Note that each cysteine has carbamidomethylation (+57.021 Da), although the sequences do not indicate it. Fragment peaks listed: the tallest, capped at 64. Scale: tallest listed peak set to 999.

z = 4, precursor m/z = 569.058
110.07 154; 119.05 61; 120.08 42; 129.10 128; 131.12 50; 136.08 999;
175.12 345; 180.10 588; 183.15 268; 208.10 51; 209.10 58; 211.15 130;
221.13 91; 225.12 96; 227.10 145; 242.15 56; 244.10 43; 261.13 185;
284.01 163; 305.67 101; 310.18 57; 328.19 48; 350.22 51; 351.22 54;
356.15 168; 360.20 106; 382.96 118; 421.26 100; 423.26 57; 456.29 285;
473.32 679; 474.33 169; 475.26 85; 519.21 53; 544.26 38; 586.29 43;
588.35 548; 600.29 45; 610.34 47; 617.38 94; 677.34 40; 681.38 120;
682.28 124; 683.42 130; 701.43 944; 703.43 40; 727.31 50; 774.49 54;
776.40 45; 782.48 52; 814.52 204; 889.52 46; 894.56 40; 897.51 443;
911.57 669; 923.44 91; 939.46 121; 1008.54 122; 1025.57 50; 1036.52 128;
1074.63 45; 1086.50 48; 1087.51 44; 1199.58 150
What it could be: {"LM(ox)VIHAPEEYYPILDGLKR": 0.99}
Molecular formula: C105H165N25O29S | Calculated monoisotopic mass: 2272.1926 Da | Share of listed intensity explained: 68% | Cleavages seen: 12 of 18 | Protein match: Alpha-1,3-mannosyl-glycoprotein 4-beta-N-acetylglucosaminyltransferase C (MGAT4C, Q9UBM8) | Position in protein: 169-187 | Stretches of unproven order: L1-M2, I4-H5, P7-E9, G16-K18
Ion assignments:
ion	m/z
imm. H	110.07
imm. Y	136.08
y1	175.12
internal PI-CO	183.15
internal HA	209.10
internal PI	211.15
internal PE	227.10
b2	261.13
b5^2+	305.67
internal VIH	350.22
y6^2+	351.22
internal PEE	356.15
b3	360.20
internal VIHA	421.26
y8^2+	456.29
y4	473.32
y5	588.35
b10^2+	600.29
b5	610.34
b6-CH4SO	617.38
b6	681.38
internal PEEYY	682.28
y6-H2O	683.42
y6	701.43
y7	814.52
y8	911.57
b9	1036.52
y9	1074.63
b10	1199.58

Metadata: The sample analysed here came from Homo sapiens. Cleavage enzyme: trypsin. The data were collected using HCD fragmentation.